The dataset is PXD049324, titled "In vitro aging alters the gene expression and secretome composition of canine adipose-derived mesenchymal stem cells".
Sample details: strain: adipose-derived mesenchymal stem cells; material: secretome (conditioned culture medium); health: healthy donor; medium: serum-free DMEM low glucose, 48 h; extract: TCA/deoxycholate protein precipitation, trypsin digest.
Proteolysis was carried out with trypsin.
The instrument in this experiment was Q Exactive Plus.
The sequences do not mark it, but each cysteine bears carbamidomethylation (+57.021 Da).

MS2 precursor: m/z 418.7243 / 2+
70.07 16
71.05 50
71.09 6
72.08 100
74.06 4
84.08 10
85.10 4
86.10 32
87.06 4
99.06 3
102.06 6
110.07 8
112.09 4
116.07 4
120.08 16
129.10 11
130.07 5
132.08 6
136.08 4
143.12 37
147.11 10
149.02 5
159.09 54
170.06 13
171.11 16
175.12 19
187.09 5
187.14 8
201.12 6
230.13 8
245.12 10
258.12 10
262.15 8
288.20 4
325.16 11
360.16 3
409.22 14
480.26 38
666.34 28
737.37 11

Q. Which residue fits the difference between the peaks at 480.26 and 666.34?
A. gap=186.08; residue=tryptophan (W); residue mass=186.08

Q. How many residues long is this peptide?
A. 7 amino acid residues.

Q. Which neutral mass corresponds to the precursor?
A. 835.434 Da; that is (m/z − 1.00728) times 2.

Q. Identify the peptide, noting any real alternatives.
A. VAWAFSR
Probability correct: 0.99
Lower-ranked matches: none close

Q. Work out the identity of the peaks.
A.
imm. V: 72.08
imm. R-NH3: 112.09
imm. F: 120.08
a2: 143.12
imm. W: 159.09
b2: 171.11
y1: 175.12
internal-AW-CO: 230.13
y2-NH3: 245.12
internal-AW: 258.12
y2: 262.15
y5-NH3 2+: 325.16
y3: 409.22
y4: 480.26
y5: 666.34
y6: 737.37

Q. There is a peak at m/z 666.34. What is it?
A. mz=666.34; ion=y5; description=the last 5 residues (WAFSR), charge 1+